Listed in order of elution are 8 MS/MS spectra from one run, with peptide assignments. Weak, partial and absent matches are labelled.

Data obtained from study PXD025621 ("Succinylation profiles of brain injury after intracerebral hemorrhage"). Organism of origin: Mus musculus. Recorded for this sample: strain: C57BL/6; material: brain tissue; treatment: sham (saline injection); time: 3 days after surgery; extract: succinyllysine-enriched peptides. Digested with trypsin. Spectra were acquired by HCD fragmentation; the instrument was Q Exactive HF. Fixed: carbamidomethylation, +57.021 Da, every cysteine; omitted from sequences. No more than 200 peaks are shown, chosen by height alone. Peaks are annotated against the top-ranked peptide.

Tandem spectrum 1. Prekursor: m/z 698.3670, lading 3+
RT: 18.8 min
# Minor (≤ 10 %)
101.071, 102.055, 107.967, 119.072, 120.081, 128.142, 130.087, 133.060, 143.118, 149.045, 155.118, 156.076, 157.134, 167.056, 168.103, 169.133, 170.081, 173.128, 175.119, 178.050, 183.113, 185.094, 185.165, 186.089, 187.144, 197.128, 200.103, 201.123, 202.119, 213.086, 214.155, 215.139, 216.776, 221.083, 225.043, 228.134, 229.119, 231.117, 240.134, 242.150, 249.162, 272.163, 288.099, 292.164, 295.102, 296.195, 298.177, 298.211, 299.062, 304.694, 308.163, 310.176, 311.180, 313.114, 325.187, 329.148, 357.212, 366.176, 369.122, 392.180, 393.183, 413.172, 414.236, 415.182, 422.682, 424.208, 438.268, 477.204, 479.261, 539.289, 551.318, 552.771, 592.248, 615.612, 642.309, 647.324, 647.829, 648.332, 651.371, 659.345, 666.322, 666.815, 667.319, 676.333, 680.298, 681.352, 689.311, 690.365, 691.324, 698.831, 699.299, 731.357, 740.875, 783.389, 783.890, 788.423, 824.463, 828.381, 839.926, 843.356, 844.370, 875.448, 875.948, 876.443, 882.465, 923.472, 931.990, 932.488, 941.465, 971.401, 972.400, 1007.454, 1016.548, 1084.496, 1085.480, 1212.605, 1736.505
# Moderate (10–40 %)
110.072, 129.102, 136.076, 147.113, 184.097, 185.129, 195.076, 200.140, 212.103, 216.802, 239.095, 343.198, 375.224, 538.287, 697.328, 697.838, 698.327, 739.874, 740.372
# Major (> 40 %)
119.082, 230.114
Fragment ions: 101.071 imm. Q, 102.055 imm. E, 110.072 imm. H, 129.102 y(1)-18, 130.087 y(1)-17, 136.076 imm. Y, 147.113 y(1), 202.119 a(2), 212.103 b(2)-18, 213.086 b(2)-17, 230.114 b(2), 231.117 b(2) M+1, 272.163 internal-ALS, 298.177 internal-LSP, 298.211 internal-IAL, 325.187 b(3)-18, 343.198 b(3), 357.212 y(2)-18, 366.176 internal-HEV, 375.224 y(2), 414.236 b(4), 479.261 internal-EVHI, 538.287 y(3), 539.289 y(3) M+1, 592.248 internal-PNNHE, 651.371 y(4), 731.357 y(11)-17^2, 739.874 y(11)^2, 740.372 y(11)^2 M+1, 740.875 y(11)^2 M+2, 783.389 y(12)^2, 783.890 y(12)^2 M+1, 788.423 y(5), 839.926 y(13)^2, 875.448 y(14)^2, 875.948 y(14)^2 M+1, 876.443 y(14)^2 M+2, 923.472 y(15)-17^2, 931.990 y(15)^2, 932.488 y(15)^2 M+1, 1016.548 y(7)
First choice: TQIALSPNNHEVHIYK(+100.02)K as its M+1 isotope (confidence 90%)
PTMs: succinylation on K16 | Matched intensity: 44% | Residues whose order the peaks leave open: T1-Q2, P7-H10, E11-V12

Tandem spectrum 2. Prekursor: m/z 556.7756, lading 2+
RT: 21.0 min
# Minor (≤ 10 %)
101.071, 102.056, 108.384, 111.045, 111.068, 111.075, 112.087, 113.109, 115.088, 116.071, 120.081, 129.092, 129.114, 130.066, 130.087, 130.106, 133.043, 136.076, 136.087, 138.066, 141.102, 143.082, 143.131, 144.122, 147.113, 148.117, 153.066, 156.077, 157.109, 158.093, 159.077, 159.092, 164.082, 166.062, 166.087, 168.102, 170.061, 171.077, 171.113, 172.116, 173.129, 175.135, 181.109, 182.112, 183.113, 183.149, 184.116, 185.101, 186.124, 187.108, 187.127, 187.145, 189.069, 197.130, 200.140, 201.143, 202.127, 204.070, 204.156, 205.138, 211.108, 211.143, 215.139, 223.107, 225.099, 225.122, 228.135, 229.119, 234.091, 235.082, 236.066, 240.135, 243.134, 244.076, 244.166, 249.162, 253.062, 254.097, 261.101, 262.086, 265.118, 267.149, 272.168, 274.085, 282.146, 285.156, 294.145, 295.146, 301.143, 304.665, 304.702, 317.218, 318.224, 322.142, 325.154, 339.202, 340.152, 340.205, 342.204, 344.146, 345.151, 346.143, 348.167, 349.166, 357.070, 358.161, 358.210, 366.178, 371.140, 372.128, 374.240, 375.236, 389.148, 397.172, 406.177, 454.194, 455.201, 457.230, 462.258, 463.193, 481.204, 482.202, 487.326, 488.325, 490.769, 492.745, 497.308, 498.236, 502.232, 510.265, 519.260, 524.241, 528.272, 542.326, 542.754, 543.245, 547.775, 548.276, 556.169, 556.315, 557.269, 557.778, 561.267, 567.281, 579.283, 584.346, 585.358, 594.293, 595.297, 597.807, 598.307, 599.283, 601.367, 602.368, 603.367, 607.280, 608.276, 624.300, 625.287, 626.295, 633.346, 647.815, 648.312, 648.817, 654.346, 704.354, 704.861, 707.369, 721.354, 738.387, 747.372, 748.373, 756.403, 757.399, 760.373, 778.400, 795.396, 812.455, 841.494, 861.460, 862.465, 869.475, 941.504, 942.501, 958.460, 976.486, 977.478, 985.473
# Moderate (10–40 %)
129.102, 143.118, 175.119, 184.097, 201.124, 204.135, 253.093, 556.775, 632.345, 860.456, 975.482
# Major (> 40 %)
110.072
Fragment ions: 110.072 imm. H, 111.075 imm. H M+1, 112.087 imm. R-17, 129.114 imm. R, 133.043 imm. C(cam), 225.099 a(2), 235.082 b(2)-18, 253.093 b(2), 254.097 b(2) M+1, 348.167 b(3)-18, 366.178 b(3), 406.177 y(3), 463.193 b(4)-18, 481.204 b(4), 502.232 y(4)-17, 519.260 y(4), 547.775 precursor-18^2, 548.276 precursor-18^2 M+1, 556.775 precursor^2, 594.293 b(5), 595.297 b(5) M+1, 632.345 y(5), 633.346 y(5) M+1, 707.369 b(6), 747.372 y(6), 748.373 y(6) M+1, 860.456 y(7), 861.460 y(7) M+1, 862.465 y(7) M+2, 958.460 y(8)-17, 975.482 y(8), 976.486 y(8) M+1
First choice: HDLDLICRA (confidence 90%)
PTMs: only the fixed ones | Matched intensity: 41% | Peptide ends: one end was not made by the enzyme | Residues whose order the peaks leave open: C7-A9

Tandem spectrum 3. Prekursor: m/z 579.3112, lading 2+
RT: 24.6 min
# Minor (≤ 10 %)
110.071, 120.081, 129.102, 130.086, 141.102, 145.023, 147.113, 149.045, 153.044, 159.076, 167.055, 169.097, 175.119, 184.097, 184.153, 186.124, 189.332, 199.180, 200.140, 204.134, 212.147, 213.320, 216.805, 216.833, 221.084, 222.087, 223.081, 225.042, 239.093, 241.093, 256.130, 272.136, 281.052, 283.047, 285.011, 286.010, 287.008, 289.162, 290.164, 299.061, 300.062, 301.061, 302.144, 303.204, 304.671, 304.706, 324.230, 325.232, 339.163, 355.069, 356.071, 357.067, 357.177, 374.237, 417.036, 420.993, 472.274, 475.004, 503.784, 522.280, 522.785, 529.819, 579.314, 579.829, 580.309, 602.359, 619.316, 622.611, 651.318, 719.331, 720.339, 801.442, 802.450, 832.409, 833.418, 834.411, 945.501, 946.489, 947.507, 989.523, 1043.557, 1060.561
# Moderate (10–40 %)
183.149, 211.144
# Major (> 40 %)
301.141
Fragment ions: 129.102 y(1)-18, 130.086 y(1)-17, 141.102 a(2), 147.113 y(1), 169.097 b(2), 186.124 y(2)-18, 204.134 y(2), 256.130 b(3), 303.204 y(3), 339.163 b(4)-18, 357.177 b(4), 374.237 y(4), 579.314 precursor^2, 801.442 y(8), 989.523 y(10), 1060.561 y(11)
First choice: PASTGAAK(+100.02)AVGK (confidence 75%)

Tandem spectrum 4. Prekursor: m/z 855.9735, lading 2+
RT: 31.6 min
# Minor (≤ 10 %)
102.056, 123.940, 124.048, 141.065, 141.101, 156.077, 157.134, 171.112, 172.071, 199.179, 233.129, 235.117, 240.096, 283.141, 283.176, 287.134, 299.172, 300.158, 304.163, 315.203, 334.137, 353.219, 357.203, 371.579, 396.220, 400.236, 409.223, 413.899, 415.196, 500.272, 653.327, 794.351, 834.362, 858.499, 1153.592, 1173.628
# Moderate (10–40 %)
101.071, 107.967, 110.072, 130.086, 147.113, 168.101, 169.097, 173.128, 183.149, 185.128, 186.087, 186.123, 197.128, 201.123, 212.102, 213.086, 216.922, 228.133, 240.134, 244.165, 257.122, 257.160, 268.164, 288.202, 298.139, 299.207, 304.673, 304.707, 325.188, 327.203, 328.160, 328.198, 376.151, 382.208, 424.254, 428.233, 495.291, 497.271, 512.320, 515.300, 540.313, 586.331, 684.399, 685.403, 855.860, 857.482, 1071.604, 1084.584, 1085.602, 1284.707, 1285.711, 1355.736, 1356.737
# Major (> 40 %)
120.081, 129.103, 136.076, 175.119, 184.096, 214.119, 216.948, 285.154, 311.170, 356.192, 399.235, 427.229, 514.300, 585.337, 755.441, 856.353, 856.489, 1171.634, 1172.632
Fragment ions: 102.056 imm. E, 141.101 internal-AP-28, 157.134 internal-AI-28, 169.097 internal-AP, 171.112 internal-VA, 173.128 internal-IS-28, 175.119 y(1), 185.128 internal-AI, 186.123 a(3), 201.123 internal-IS, 214.119 b(3), 228.133 internal-GVA, 257.160 a(4), 268.164 internal-VAP, 285.154 b(4), 287.134 y(2)-17, 299.172 internal-GVAA, 304.163 y(2), 327.203 internal-AAAI, 328.198 a(5), 356.192 b(5), 399.235 y(3)-18, 400.236 y(3)-18 M+1, 409.223 b(6)-18, 427.229 b(6), 428.233 b(6) M+1, 497.271 y(4)-17, 500.272 internal-AISK(+100.02), 512.320 a(7), 514.300 y(4), 515.300 y(4) M+1, 540.313 b(7), 585.337 y(5), 586.331 y(10)^2, 684.399 y(6), 685.403 y(6) M+1, 755.441 y(7), 1084.584 y(9), 1171.634 y(10), 1172.632 y(10) M+1, 1173.628 y(10) M+2, 1284.707 y(11), 1285.711 y(11) M+1, 1355.736 y(12), 1356.737 y(12) M+1
First choice: GGVAAAISK(+100.02)TAVAPIER (confidence 90%)
PTMs: succinylation on K9 | Matched intensity: 53% | Peptide ends: one end was not made by the enzyme | Residues whose order the peaks leave open: G1-V3, K9-T10, P14-I15

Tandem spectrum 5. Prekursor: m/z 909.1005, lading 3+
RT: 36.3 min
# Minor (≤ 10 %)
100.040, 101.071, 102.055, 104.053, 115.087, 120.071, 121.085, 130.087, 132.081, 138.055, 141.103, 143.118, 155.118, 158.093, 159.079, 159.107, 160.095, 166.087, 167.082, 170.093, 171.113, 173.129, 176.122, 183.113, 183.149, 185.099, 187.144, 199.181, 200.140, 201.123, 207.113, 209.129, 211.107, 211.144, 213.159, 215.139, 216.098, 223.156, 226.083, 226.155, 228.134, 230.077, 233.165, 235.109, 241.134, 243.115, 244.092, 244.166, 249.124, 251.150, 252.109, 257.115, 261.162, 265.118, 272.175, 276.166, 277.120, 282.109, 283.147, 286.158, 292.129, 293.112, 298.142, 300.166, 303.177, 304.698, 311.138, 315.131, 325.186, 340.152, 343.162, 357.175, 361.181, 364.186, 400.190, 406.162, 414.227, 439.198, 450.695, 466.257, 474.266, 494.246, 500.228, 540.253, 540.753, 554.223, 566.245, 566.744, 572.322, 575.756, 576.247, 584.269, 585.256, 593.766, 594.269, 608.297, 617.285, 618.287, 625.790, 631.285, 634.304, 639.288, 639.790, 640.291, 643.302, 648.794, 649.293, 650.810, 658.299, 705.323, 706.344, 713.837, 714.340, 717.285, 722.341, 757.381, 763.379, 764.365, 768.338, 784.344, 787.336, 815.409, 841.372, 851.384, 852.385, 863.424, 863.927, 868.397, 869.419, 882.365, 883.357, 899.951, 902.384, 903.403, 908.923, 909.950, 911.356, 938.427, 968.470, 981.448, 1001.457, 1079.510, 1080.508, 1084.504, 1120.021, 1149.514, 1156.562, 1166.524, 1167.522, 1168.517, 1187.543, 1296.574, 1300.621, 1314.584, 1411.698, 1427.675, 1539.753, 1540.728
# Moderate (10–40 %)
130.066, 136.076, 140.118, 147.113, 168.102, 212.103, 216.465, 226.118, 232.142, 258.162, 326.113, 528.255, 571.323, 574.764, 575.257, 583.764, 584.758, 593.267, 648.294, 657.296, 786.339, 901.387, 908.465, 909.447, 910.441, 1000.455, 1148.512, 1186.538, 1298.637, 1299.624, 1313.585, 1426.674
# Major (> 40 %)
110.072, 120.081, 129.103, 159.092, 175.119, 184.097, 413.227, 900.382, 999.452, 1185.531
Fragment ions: 102.055 imm. E, 110.072 imm. H, 120.081 imm. F, 121.085 imm. F M+1, 143.118 a(2), 158.093 y(1)-17, 159.092 imm. W, 160.095 imm. W M+1, 171.113 b(2), 175.119 y(1), 176.122 y(1) M+1, 207.113 y(3)^2, 216.098 internal-NE-28, 226.083 internal-NE-18, 233.165 internal-FL-28, 235.109 internal-SF, 244.092 internal-NE, 252.109 internal-HN, 258.162 internal-WV-28, 261.162 internal-FL, 276.166 y(2), 286.158 internal-WV, 343.162 internal-VNE, 413.227 y(3), 414.227 y(3) M+1, 450.695 y(7)^2, 466.257 a(4), 494.246 b(4), 500.228 y(8)^2, 528.255 y(4), 540.253 b(8)^2, 540.753 b(8)^2 M+1, 574.764 b(9)-18^2, 575.257 b(9)-17^2, 575.756 b(9)-17^2 M+1, 583.764 b(9)^2, 584.269 b(9)^2 M+1, 584.758 y(9)-17^2, 585.256 y(9)-17^2 M+1, 593.267 y(9)^2, 593.766 y(9)^2 M+1, 594.269 y(9)^2 M+2, 608.297 b(5), 639.288 y(5)-18, 640.291 y(5)-18 M+1, 648.294 b(10)-18^2, 648.794 b(10)-18^2 M+1, 649.293 b(10)-18^2 M+2, 657.296 y(5), 658.299 y(5) M+1, 706.344 y(11)^2, 713.837 b(11)^2, 714.340 b(11)^2 M+1, 722.341 b(6), 768.338 y(6)-18, 786.339 y(6), 787.336 y(6) M+1, 851.384 b(7), 852.385 b(7) M+1, 863.424 b(13)^2, 863.927 b(13)^2 M+1, 882.365 y(7)-18, 883.357 y(7)-17, 900.382 y(7), 901.387 y(7) M+1, 902.384 y(7) M+2, 981.448 y(8)-18, 999.452 y(8), 1000.455 y(8) M+1, 1001.457 y(8) M+2, 1148.512 b(9)-18, 1149.514 b(9)-18 M+1, 1166.524 b(9), 1167.522 y(9)-18, 1168.517 y(9)-17, 1185.531 y(9), 1186.538 y(9) M+1, 1187.543 y(9) M+2, 1296.574 b(10)-17, 1313.585 b(10), 1314.584 b(10) M+1, 1411.698 y(11), 1426.674 b(11), 1427.675 b(11) M+1, 1539.753 b(12)
First choice: GIWHNNEK(+100.02)SFLIWVNEEDHTR as its M+1 isotope (confidence 90%)
PTMs: succinylation on K8 | Matched intensity: 54% | Residues whose order the peaks leave open: G1-I2, W3-H4

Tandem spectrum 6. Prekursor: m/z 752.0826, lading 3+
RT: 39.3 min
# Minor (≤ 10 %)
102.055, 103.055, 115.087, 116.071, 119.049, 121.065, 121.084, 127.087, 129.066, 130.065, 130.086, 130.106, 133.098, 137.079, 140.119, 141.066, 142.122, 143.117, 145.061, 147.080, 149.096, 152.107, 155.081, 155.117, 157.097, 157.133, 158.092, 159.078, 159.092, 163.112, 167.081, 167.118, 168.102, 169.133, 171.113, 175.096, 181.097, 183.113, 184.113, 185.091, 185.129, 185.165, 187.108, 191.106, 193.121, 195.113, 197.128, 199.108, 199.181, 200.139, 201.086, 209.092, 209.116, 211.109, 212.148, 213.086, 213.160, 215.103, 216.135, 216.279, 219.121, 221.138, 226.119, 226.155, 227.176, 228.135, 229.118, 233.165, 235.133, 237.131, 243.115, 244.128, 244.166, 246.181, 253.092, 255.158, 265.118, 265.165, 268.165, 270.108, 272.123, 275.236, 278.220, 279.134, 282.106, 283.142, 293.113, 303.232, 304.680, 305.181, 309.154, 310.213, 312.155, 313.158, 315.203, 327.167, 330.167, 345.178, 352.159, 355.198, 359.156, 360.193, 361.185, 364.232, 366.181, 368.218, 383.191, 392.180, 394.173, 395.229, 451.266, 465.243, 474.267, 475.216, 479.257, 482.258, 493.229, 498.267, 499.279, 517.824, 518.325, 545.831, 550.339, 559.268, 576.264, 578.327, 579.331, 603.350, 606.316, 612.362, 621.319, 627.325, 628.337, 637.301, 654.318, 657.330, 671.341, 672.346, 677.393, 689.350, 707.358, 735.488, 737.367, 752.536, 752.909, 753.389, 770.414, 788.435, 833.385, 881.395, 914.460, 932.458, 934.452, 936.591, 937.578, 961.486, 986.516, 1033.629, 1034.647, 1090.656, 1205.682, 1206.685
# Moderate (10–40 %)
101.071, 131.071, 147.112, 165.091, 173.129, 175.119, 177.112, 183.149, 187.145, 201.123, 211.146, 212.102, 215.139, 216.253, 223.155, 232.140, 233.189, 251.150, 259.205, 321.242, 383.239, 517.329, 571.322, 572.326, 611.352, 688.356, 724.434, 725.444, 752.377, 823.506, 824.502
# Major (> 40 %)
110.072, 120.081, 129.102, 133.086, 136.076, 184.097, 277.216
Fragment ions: 110.072 imm. H, 129.102 y(1)-18, 130.086 y(1)-17, 130.106 y(1)-18 M+1, 136.076 imm. Y, 137.079 imm. Y M+1, 147.112 y(1), 187.145 a(2), 197.128 b(2)-18, 215.139 b(2), 226.119 internal-VSG-18, 244.128 internal-VSG, 246.181 y(2), 268.165 internal-GPL, 270.108 internal-N(+0.98)GP, 272.123 internal-GVN(+0.98), 310.213 internal-PLV, 345.178 b(5)-18^2, 352.159 internal-DHV, 359.156 internal-SGVN(+0.98), 360.193 b(3)-18, 383.191 internal-N(+0.98)GPL, 383.239 y(3), 465.243 internal-LDHV, 475.216 internal-TYK(+100.02)-18, 493.229 internal-TYK(+100.02), 498.267 y(4), 517.329 y(9)^2, 545.831 y(10)^2, 603.350 y(11)^2, 606.316 b(4), 611.352 y(5), 612.362 y(5) M+1, 689.350 b(5)-18, 707.358 b(5), 724.434 y(6), 725.444 y(6) M+1, 823.506 y(7), 824.502 y(7) M+1, 932.458 b(8)-18, 936.591 y(8), 1033.629 y(9), 1090.656 y(10), 1205.682 y(11), 1206.685 y(11) M+1
First choice: LTYK(+100.02)TVSGVN(+0.98)GPLVILDHVK (confidence 90%)
PTMs: succinylation on K4 and deamidation on N10 | Matched intensity: 30% | Residues whose order the peaks leave open: L1-T2, Y3-K4, V6-V9

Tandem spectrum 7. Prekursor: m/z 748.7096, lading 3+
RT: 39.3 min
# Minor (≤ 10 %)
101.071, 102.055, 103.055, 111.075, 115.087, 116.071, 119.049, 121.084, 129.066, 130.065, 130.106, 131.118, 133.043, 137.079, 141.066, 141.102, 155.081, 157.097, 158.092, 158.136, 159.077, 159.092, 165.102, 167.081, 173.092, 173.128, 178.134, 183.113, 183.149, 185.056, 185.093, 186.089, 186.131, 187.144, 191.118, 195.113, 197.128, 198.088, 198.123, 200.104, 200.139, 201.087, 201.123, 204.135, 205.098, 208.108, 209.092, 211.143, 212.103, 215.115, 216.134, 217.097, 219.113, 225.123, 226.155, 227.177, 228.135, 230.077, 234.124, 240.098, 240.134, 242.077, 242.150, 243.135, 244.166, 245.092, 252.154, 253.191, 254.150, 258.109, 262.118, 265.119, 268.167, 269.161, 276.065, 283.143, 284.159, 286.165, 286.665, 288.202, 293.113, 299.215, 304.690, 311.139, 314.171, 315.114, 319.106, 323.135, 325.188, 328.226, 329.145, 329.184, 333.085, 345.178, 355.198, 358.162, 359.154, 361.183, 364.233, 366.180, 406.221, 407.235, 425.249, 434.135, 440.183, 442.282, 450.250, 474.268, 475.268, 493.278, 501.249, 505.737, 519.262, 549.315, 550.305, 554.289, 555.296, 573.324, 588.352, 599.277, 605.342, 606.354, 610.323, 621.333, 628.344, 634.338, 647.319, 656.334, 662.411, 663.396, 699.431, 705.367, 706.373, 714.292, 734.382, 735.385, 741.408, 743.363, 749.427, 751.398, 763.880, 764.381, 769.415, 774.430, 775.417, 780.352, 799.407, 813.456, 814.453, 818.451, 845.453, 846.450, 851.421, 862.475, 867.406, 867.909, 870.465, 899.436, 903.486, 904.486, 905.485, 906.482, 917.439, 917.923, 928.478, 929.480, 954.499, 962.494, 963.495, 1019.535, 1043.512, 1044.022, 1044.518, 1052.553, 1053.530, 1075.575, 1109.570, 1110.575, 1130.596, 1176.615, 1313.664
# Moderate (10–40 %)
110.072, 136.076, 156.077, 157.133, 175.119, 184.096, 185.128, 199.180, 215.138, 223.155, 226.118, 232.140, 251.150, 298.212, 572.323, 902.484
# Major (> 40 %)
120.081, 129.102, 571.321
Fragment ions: 110.072 imm. H, 111.075 imm. H M+1, 120.081 imm. F, 121.084 imm. F M+1, 133.043 imm. C(cam), 156.077 y(1), 157.133 a(2), 158.136 a(2) M+1, 185.128 b(2), 186.131 b(2) M+1, 251.150 y(2)-18, 252.154 y(2)-18 M+1, 262.118 internal-GFG, 269.161 y(2), 298.212 b(3), 299.215 b(3) M+1, 319.106 internal-TGC, 333.085 internal-GCD, 406.221 y(3), 434.135 internal-TGCD, 555.296 y(9)^2, 705.367 y(5), 706.373 y(5) M+1, 818.451 y(6), 905.485 y(7), 906.482 y(7) M+1, 1052.553 y(8), 1109.570 y(9), 1110.575 y(9) M+1, 1313.664 y(11)
First choice: AILITGCDSGFGFSLAK(+100.02)HLH (confidence 75%)

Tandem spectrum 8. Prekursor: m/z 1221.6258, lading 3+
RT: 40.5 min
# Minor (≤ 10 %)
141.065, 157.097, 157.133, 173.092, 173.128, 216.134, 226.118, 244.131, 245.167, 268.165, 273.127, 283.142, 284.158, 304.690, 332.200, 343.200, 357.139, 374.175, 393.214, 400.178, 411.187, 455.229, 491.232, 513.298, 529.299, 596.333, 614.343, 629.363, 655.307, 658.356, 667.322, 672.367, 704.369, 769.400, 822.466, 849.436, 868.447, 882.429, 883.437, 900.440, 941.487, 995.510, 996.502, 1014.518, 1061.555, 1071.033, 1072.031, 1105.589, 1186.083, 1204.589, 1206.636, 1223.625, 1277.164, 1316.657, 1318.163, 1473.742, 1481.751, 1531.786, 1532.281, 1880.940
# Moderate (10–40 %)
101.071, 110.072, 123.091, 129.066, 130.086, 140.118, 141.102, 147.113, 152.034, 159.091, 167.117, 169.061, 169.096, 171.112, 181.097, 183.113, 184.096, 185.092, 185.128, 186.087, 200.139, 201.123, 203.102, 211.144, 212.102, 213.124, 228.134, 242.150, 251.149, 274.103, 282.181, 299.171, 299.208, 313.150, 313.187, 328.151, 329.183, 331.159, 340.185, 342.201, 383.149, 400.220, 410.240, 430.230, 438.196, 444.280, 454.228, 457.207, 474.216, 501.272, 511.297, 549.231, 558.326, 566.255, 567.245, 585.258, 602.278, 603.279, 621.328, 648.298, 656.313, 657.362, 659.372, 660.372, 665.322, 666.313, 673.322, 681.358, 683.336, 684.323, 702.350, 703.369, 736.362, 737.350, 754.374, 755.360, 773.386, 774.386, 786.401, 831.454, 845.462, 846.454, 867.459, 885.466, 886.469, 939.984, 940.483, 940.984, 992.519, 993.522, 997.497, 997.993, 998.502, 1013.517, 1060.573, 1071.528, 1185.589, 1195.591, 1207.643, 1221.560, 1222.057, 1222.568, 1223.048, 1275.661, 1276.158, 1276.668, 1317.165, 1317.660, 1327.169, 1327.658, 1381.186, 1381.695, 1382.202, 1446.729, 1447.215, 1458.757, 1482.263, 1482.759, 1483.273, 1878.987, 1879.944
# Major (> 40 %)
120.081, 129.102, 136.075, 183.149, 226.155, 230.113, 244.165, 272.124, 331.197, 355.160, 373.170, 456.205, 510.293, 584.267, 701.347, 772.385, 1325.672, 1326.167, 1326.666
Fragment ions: 101.071 imm. Q, 110.072 imm. H, 120.081 imm. F, 129.102 y(1)-18, 130.086 y(1)-17, 141.102 internal-PA-28, 147.113 y(1), 157.097 y(3)-18^2, 157.133 internal-AL-28, 159.091 imm. W, 169.096 internal-PA, 171.112 internal-VA, 173.128 internal-VT-28, 183.113 internal-VT-18, 185.092 internal-SP, 185.128 internal-AL, 200.139 internal-QV-28, 201.123 internal-VT, 203.102 internal-TT, 212.102 internal-TQ-18, 226.118 internal-QP, 226.155 y(2)-18, 228.134 internal-QV, 230.113 internal-TQ, 242.150 internal-LQ, 244.131 a(3), 244.165 y(2), 245.167 y(2) M+1, 251.149 internal-HI, 272.124 b(3), 273.127 b(3) M+1, 282.181 internal-PAL, 299.171 internal-QVA, 313.150 internal-TTQ-18, 313.187 y(3)-18, 329.183 internal-TQV, 331.159 internal-TTQ, 331.197 y(3), 332.200 y(3) M+1, 342.201 internal-LK(+100.02), 355.160 b(4)-18, 373.170 b(4), 374.175 b(4) M+1, 400.220 internal-TQVA, 410.240 internal-ALQP, 430.230 internal-VTTQ, 444.280 y(4), 456.205 b(5)-18, 457.207 b(5)-18 M+1, 474.216 b(5), 510.293 internal-PALK(+100.02), 511.297 internal-PALK(+100.02) M+1, 558.326 y(5), 584.267 b(6)-18, 602.278 b(6), 603.279 b(6) M+1, 657.362 internal-PALK(+100.02)F, 659.372 y(6), 660.372 y(6) M+1, 683.336 b(7)-18, 684.323 b(7)-17, 701.347 b(7), 702.350 b(7) M+1, 754.374 b(8)-18, 755.360 b(8)-17, 772.385 b(8), 773.386 b(8) M+1, 774.386 b(8) M+2, 867.459 b(9)-18, 868.447 b(9)-17, 885.466 b(9), 886.469 b(9) M+1, 939.984 y(17)^2, 940.483 y(17)^2 M+1, 940.984 y(17)^2 M+2, 941.487 y(17)^2 M+3, 992.519 y(8), 993.522 y(8) M+1, 995.510 b(10)-18, 997.497 y(18)^2, 997.993 y(18)^2 M+1, 998.502 y(18)^2 M+2, 1013.517 b(10), 1014.518 b(10) M+1, 1071.033 y(19)^2, 1071.528 y(19)^2 M+1, 1072.031 y(19)^2 M+2, 1316.657 y(23)-18^2, 1317.165 y(23)-17^2, 1317.660 y(23)-17^2 M+1, 1318.163 y(23)-17^2 M+2, 1325.672 y(23)^2, 1326.167 y(23)^2 M+1, 1326.666 y(23)^2 M+2, 1327.169 y(23)^2 M+3, 1381.186 y(24)-17^2, 1381.695 y(24)-17^2 M+1, 1382.202 y(24)-17^2 M+2, 1481.751 y(26)^2, 1482.263 y(26)^2 M+1, 1482.759 y(26)^2 M+2, 1483.273 y(26)^2 M+3
First choice: GDVTTQVALQPALK(+100.02)FN(+0.98)GGGHINHTIFWTNLSPK (confidence 65%) / GDVTTQVALQPALK(+100.02)FNGGGHIN(+0.98)HTIFWTNLSPK (confidence 25%)